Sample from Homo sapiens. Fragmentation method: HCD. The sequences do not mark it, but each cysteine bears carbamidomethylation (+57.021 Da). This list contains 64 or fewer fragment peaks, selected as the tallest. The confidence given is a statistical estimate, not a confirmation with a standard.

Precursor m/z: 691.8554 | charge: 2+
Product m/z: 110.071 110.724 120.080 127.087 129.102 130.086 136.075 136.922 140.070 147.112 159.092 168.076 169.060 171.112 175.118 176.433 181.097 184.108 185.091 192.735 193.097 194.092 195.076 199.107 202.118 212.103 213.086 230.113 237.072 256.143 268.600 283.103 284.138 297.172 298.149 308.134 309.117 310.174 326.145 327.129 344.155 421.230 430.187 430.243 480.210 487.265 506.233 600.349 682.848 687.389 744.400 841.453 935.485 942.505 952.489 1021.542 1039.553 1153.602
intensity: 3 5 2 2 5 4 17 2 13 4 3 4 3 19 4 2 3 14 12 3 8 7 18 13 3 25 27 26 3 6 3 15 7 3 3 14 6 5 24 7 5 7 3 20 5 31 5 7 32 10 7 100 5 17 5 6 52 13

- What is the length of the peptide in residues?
  Its length is 13 residues.

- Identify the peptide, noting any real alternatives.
  QTNPTPGSLGPWK (0.99)

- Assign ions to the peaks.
  147.11 (y1 +K), 430.24 (y3 +PW), 487.27 (y4 +G), 600.35 (y5 +L), 744.40 (y7 +GS), 841.45 (y8 +P), 421.23 (y8++), 942.51 (y9 +T), 1039.55 (y10 +P), 1153.60 (y11 +N), 230.11 (b2 +QT), 344.16 (b3 +N), 129.10 (y1-H2O), 130.09 (y1-NH3), 1021.54 (y10-H2O), 212.10 (b2-H2O), 213.09 (b2-NH3), 326.15 (b3-H2O), 327.13 (b3-NH3), 202.12 (a2), 682.85 (parent-H2O++), 171.11 (int(LG)), 181.10 (int(PT-H2O)), 199.11 (int(PT)), 256.14 (int(PW-CO)), 284.14 (int(PW)), 159.09 (imm W)

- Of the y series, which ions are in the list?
  y1, y3, y4, y5, y7, y8, y9, y10 and y11.

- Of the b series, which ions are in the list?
  b2 and b3.